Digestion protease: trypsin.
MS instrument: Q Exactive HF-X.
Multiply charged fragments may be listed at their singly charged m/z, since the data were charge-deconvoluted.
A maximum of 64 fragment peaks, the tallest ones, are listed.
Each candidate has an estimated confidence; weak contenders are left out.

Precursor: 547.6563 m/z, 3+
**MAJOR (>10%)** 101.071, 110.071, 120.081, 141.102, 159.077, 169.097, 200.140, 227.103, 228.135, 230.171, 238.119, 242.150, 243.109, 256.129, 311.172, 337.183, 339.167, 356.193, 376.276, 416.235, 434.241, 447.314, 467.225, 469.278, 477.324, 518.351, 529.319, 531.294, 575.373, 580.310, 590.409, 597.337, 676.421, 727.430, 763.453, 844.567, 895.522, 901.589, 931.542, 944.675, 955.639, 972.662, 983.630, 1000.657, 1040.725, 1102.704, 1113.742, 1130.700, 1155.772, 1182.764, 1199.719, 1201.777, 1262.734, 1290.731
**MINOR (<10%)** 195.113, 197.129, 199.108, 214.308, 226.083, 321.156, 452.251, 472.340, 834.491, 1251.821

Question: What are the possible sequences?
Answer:
#1 GALQNIIPASTGAAK[+229.1629] (prob. 99%)

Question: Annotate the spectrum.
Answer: 376.28: y1, 447.31: y2, 518.35: y3, 575.37: y4, 676.42: y5, 763.45: y6, 834.49: y7, 931.54: y8, 242.15: b3, 597.34: b6, 467.23: b5-NH3, 580.31: b6-NH3, 101.07: a2, 238.12: internal PAS-H2O, 256.13: internal PAS, 356.19: internal LQN, 469.28: internal LQNI, 230.17: whole tag

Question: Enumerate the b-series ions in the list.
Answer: b3 and b6.

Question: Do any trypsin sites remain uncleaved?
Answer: Zero.

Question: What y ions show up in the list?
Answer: y1, y2, y3, y4, y5, y6, y7 and y8.

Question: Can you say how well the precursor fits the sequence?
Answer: The theoretical m/z is 547.6559, which gives an error of +0.6 ppm.